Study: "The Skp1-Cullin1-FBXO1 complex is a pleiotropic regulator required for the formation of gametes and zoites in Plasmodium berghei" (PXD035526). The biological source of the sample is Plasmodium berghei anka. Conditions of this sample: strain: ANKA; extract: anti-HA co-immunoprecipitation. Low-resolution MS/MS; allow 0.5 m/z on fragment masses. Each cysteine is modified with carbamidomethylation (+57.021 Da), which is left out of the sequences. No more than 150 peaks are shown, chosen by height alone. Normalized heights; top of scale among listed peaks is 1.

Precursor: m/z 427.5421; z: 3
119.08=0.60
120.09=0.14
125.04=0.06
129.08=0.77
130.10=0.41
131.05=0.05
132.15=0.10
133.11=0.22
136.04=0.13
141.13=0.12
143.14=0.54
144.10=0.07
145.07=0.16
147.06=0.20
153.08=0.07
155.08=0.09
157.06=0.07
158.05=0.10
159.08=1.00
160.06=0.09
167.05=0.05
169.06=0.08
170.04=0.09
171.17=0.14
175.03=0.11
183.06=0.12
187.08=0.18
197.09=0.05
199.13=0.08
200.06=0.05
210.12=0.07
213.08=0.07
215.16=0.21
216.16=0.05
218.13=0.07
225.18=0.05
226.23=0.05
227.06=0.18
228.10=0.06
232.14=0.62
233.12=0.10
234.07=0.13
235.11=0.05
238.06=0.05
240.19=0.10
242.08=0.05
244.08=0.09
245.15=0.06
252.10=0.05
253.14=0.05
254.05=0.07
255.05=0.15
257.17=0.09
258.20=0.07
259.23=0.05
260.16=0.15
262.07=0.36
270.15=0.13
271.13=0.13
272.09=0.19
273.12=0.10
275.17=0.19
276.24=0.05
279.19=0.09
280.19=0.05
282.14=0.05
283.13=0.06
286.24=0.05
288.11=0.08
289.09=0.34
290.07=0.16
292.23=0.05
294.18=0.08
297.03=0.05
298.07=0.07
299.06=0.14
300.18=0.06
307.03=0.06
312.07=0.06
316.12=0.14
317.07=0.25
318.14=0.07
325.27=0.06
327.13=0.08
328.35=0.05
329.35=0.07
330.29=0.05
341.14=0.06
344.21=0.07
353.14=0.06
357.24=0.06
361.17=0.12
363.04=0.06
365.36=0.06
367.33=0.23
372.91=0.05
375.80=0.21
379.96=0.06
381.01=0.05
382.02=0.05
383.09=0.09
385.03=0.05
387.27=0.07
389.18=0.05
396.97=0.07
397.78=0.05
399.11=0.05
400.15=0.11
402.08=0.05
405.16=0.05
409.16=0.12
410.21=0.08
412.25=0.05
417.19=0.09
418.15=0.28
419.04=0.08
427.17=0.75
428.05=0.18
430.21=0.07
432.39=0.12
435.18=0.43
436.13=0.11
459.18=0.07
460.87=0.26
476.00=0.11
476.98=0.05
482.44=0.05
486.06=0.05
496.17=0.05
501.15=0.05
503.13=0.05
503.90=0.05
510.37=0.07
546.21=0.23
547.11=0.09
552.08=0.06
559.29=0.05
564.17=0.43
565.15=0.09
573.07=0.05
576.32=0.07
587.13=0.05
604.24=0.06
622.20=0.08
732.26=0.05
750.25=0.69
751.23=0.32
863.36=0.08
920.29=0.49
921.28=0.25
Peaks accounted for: 147.06 [y1] | 275.17 [y2] | 435.18 [y3] | 564.17 [y4] | 750.25 [y5] | 375.80 [y5(2+)] | 863.36 [y6] | 432.39 [y6(2+)] | 920.29 [y7] | 460.87 [y7(2+)] | 262.07 [b2] | 361.17 [b3] | 418.15 [b4] | 129.08 [y1-18] | 417.19 [y3-18] | 546.21 [y4-18] | 400.15 [b4-18] | 234.07 [a2] | 257.17 [y2-18 or b5-18(2+)] | 159.08 [immonium W] | 419.04 [b4 isotope] | 436.13 [y3 isotope] | 547.11 [y4-18 isotope] | 565.15 [y4 isotope] | 751.23 [y5 isotope] | 921.28 [y7 isotope]
Peptide call: TCVGIWECKK
Posterior probability: 99%
Mods: only the fixed ones
Formula: C55H89N15O16S2
Share of listed intensity explained: 36%
Bonds covered: 8 of 9
Measured neutral mass: 1279.604 Da
Order not fixed by the main ion series: T1-C2